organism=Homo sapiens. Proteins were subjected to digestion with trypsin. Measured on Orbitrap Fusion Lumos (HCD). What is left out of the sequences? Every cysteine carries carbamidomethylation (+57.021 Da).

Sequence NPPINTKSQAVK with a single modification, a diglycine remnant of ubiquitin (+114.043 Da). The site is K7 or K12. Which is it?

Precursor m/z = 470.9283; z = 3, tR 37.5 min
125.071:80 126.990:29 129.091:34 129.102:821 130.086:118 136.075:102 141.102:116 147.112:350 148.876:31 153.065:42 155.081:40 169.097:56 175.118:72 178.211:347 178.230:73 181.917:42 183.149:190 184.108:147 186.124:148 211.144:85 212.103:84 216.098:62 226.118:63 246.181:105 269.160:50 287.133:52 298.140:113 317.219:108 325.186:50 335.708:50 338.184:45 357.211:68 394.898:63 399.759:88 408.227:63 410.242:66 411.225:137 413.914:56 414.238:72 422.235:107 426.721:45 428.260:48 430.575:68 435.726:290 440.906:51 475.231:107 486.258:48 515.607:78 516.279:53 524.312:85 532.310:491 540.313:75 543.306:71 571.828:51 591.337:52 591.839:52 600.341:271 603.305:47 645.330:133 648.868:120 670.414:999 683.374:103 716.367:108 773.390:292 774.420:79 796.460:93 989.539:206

It is K7, and not K12, that fits y1 at 147.112, y3 at 317.219 and y5 at 532.310. Modification site K7, peptide NPPINTK(+114.04)SQAVK.

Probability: 0.99
Peak identities: y1 at 147.112, y2 at 246.181, y3 at 317.219, y5 at 532.310, y8 at 989.539, y10++ at 600.341, y11++ at 648.868, b2 at 212.103, b4 at 422.235, y1-H2O at 129.102, y1-NH3 at 130.086, y9-NH3++ at 543.306, y10-H2O++ at 591.337, a2 at 184.108, int. SQA at 287.133, int. PIN at 325.186, y10-H2O++ isotope at 591.839